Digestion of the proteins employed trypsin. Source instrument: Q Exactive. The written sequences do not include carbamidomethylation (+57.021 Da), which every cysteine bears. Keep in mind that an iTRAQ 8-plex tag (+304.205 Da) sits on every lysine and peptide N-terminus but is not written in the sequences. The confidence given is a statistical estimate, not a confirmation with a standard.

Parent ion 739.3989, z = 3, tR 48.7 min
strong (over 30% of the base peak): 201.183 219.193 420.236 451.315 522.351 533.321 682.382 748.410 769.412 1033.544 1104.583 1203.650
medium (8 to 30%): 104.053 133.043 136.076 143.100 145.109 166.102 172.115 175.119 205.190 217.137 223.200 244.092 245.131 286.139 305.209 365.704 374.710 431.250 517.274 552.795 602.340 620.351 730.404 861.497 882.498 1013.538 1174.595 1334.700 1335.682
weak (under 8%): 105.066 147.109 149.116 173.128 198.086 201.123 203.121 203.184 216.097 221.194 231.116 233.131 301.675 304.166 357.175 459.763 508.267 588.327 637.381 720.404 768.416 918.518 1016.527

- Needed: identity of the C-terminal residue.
  Residue: lysine (K).

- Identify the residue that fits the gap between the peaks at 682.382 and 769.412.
  For a gap of 87.030, the match is serine (S), with residue mass 87.032.

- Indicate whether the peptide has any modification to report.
  Modifications to report: none.

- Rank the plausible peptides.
  DLSQIGDAVMISCAK (99%)

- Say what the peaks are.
  451.315 is y(1) +K | 522.351 is y(2) +A | 682.382 is y(3) +C | 769.412 is y(4) +S | 882.498 is y(5) +I | 1013.538 is y(6) +M | 420.236 is b(1) +D | 533.321 is b(2) +L | 620.351 is b(3) +S | 748.410 is b(4) +Q | 861.497 is b(5) +I | 918.518 is b(6) +G | 1033.544 is b(7) +D | 1104.583 is b(8) +A | 1203.650 is b(9) +V | 1334.700 is b(10) +M | 602.340 is b(3)-18 | 730.404 is b(4)-18 | 1016.527 is b(7)-17 | 173.128 is internal-LS-28 | 198.086 is internal-SQ-18 | 201.123 is internal-LS | 203.121 is internal-VM-28 | 216.097 is internal-SQ | 217.137 is internal-MI-28 | 231.116 is internal-VM | 244.092 is internal-GDA | 245.131 is internal-MI | 286.139 is internal-IGD | 357.175 is internal-IGDA | 104.053 is immonium M | 133.043 is immonium C(cam) | 305.209 is intact tag

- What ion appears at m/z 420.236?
  The ion b(1) accounts for m/z 420.236: the first residue (D), charge 1+.

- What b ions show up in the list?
  b1, b2, b3, b4, b5, b6, b7, b8, b9 and b10.

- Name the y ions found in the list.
  y1, y2, y3, y4, y5 and y6.

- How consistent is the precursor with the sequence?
  The calculated m/z is 739.4007, so the error is -2.4 ppm.